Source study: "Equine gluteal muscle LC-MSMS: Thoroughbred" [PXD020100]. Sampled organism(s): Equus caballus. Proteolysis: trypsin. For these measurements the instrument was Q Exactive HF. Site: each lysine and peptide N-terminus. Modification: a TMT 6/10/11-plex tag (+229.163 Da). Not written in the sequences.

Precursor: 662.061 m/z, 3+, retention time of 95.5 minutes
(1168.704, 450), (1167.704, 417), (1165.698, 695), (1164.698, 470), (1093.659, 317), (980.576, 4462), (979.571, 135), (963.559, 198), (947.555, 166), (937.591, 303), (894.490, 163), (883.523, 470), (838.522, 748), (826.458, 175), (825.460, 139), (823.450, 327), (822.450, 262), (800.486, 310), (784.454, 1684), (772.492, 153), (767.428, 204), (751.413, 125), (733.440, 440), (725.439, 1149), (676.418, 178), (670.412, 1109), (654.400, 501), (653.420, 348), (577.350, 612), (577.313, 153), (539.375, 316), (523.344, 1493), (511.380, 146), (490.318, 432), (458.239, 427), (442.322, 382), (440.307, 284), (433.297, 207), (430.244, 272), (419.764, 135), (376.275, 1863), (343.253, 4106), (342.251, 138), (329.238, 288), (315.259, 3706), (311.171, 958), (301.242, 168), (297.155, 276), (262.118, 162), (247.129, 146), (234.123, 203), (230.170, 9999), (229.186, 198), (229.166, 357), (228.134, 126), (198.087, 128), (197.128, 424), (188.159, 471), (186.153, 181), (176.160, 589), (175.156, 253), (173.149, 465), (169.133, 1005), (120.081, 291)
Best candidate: VLPDAIVQSVGVSGGK
Estimated confidence: 0.99
Elemental formula: C83[13C]8H156N20[15N]2O26 | Intensity explained: 37% | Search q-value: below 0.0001 | Order not fixed by the main ion series: Q8-V10
Ions assigned:
- tag ion, 230.170
- y1, 376.275
- b5, 725.439
- b6, 838.522
- y4, 577.350
- b4, 654.400
- y6, 733.440
- y3, 490.318
- b2, 442.322
- b3, 539.375
- b7, 937.591
- b1, 329.238
- y2, 433.297
- y5, 676.418
- a1, 301.242
- a3, 511.380